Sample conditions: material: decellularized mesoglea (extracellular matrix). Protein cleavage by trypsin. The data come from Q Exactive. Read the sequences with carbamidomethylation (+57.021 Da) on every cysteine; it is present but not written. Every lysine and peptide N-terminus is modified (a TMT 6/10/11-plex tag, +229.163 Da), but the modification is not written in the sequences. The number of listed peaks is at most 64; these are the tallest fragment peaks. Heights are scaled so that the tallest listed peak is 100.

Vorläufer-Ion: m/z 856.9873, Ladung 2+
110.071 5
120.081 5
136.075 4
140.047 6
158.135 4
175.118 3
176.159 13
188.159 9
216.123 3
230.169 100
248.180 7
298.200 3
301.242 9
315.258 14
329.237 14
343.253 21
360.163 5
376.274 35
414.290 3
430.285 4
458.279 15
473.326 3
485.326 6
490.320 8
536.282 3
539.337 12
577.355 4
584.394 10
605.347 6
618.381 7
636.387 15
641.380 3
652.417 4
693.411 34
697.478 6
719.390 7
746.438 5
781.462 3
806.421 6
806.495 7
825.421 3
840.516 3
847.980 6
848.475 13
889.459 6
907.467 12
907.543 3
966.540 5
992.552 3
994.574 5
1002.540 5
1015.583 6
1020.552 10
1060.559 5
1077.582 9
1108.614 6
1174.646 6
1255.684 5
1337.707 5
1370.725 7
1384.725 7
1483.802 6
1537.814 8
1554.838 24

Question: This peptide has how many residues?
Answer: 11 residues.

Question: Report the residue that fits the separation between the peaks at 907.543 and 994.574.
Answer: Delta = 87.031; match: serine (S) (residue mass 87.032).

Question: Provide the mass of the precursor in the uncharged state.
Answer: Multiplying (m/z − 1.00728) by 2 gives a neutral mass of 1711.960 Da.

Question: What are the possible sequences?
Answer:
1. VEFNSTIGPYK [firm]

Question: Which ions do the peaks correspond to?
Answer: [(120.081, "imm. F"), (136.075, "imm. Y"), (230.169, "cleaved tag"), (301.242, "a1"), (329.237, "b1"), (376.274, "y1"), (430.285, "a2"), (458.279, "b2"), (539.337, "y2"), (577.355, "a3"), (605.347, "b3"), (618.381, "y3-H2O"), (636.387, "y3"), (693.411, "y4"), (719.390, "b4"), (806.421, "b5"), (806.495, "y5"), (847.980, "p-H2O²⁺"), (848.475, "p-NH3²⁺"), (889.459, "b6-H2O"), (907.467, "b6"), (907.543, "y6"), (992.552, "a7"), (994.574, "y7"), (1002.540, "b7-H2O"), (1020.552, "b7"), (1077.582, "b8"), (1108.614, "y8"), (1255.684, "y9"), (1384.725, "y10")]

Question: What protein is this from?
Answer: Glutamate dehydrogenase (NEMVEDRAFT_v1g227888, A7RFX2), residues 88 to 98.